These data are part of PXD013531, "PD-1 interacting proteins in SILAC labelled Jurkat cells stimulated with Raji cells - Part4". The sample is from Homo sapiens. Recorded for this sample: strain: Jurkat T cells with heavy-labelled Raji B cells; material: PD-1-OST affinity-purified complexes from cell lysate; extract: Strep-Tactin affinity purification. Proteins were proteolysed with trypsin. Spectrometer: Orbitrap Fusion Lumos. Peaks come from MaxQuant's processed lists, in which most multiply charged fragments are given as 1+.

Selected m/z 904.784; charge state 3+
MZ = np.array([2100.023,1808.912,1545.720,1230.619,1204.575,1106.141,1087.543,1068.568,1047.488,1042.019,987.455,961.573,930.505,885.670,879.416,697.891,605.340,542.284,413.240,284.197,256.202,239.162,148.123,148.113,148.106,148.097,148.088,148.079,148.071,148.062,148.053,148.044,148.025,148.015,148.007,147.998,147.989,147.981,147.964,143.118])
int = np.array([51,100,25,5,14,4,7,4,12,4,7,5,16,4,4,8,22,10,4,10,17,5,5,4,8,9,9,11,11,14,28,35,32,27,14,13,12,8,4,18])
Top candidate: (cam)-IIEEAPATIATPAVFEHMEQC(cam)AVK, long shot
Measured neutral mass: 2711.330 Da
Assigned peaks: {"a1": 143.118, "a2": 256.202, "b2": 284.197, "b3": 413.240, "b4": 542.284, "y13": 1545.720, "y19": 2100.023}